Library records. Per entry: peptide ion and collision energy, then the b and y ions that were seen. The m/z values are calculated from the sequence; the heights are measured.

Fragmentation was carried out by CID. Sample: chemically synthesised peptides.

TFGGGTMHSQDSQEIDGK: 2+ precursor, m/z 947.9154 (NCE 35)
319.1612 = 21 y3
420.1878 = 5 b5
432.2453 = 17 y4
438.6871 = 3 b9(2+)
510.2356 = 6 y9(2+)
553.7516 = 3 y10(2+)
560.2299 = 5 b11(2+)
561.2878 = 17 y5
622.2811 = 11 y11(2+)
652.2759 = 6 b7
667.7751 = 3 b13(2+)
689.3464 = 11 y6
732.2964 = 11 b14(2+)
738.3252 = 5 y13(2+)
766.8359 = 16 y14(2+)
776.3785 = 86 y7
788.8384 = 6 b15(2+)
789.3348 = 48 b8
795.3467 = 19 y15(2+)
823.8574 = 90 y16(2+)
846.3519 = 16 b16(2+)
874.8627 = 11 b17(2+)
876.3669 = 19 b9
891.4054 = 33 y8
897.3916 = 13 y17(2+)
1004.4254 = 21 b10
1019.4640 = 13 y9
1106.4960 = 100 y10
1119.4524 = 73 b11
1206.4844 = 11 b12
1243.5549 = 52 y11
1334.5430 = 22 b13
1374.5955 = 22 y12
1463.5856 = 24 b14
1475.6431 = 8 y13
1532.6646 = 5 y14
1576.6697 = 35 b15
1589.6860 = 2 y15
1646.7075 = 8 y16
1691.6965 = 52 b16

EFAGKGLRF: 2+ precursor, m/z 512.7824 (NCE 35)
166.0863 = 5 y1
267.1396 = 1 b5(2+)
277.1183 = 12 b2
310.6976 = 4 y5(2+)
322.1874 = 10 y2
339.2083 = 14 y6(2+)
348.1554 = 6 b3
374.7269 = 68 y7(2+)
405.1768 = 3 b4
430.2429 = 78 b8(2+)
435.2714 = 10 y3
448.2610 = 37 y8(2+)
492.2929 = 100 y4
533.2719 = 2 b5
590.2933 = 2 b6
620.3879 = 14 y5
677.4093 = 43 y6
703.3774 = 2 b7
748.4464 = 39 y7
859.4785 = 3 b8

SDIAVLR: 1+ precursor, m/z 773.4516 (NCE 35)
316.1503 = 2 b3
387.2714 = 4 y3
458.3085 = 2 y4
486.2558 = 4 b5
571.3926 = 100 y5